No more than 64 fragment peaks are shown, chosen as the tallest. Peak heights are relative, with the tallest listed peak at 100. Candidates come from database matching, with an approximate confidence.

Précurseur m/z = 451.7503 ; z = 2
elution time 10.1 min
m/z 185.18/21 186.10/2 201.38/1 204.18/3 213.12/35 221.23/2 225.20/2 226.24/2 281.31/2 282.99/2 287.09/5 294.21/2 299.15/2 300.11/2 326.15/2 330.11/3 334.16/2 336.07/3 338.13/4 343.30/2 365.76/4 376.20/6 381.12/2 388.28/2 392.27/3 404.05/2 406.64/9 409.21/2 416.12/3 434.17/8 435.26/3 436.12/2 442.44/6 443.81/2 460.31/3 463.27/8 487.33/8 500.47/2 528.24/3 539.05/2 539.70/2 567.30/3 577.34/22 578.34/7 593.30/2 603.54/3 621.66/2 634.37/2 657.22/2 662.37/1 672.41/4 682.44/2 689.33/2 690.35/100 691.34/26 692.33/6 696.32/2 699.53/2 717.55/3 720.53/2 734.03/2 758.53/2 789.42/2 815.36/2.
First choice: LVINSGN(+0.98)GK
Conf.: 95%
Not ruled out: none
Modified residues: deamidation on N7
Monoisotopic mass: 901.4869 Da
Error: -0.9 ppm
Explained intensity: 63%
Measured neutral mass: 901.486 Da
Explained peaks: {"690.35": "y7", "213.12": "b2", "691.34": "y7 13C", "577.34": "y6", "185.18": "a2", "463.27": "y5", "578.34": "y6 13C", "376.20": "y4", "672.41": "y7-H2O", "204.18": "y2", "567.30": "b6-NH3", "699.53": "b7", "682.44": "b7-NH3"}

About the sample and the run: The peptides result from digestion with trypsin. Which instrument? LTQ Orbitrap Elite. Fragment tolerance: 0.5 m/z.